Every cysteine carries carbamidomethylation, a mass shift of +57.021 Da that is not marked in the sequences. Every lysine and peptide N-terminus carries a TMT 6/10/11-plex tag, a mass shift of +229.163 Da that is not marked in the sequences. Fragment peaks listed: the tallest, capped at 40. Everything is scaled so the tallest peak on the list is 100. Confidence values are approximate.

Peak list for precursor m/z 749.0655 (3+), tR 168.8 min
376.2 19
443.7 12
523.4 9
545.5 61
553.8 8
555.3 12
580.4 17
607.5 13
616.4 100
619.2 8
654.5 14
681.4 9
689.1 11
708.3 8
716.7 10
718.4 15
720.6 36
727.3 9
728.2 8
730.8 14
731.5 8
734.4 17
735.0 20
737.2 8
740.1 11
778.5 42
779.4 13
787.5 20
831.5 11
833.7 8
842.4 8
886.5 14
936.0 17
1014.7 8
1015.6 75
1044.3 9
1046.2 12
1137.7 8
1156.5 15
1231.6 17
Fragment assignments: [(376.2, "y1"), (523.4, "y2"), (545.5, "b7(2+)"), (580.4, "y3"), (654.5, "b8(2+)"), (681.4, "y4"), (734.4, "b9(2+)"), (778.5, "y5"), (779.4, "y5 M+1"), (833.7, "b11(2+)"), (1156.5, "y7")]
Ranking:
1) RTIQFVDW(diox)CPTGFK	90%
Chemical formula: C97[13C]8H159N23[15N]2O27S
Precursor error: -0.9 ppm
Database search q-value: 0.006
Measured neutral mass: 2244.175 Da
Residues the ladder does not order: R1-D7

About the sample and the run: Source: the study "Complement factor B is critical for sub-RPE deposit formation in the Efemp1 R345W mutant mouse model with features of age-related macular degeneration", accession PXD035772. Source organism: Mus musculus. Whole eyes minus lens; reduction, alkylation, ethanol-chloroform precipitation, trypsin digestion, TMT11 labelling, pooled, high-pH reversed-phase fractionation into 12 fractions, SPS-MS3 on Orbitrap Fusion Lumos. Digestion of the proteins employed trypsin. Data were collected with CID fragmentation on Orbitrap Fusion Lumos. Fragment masses are of low resolution, good to about 0.5 m/z.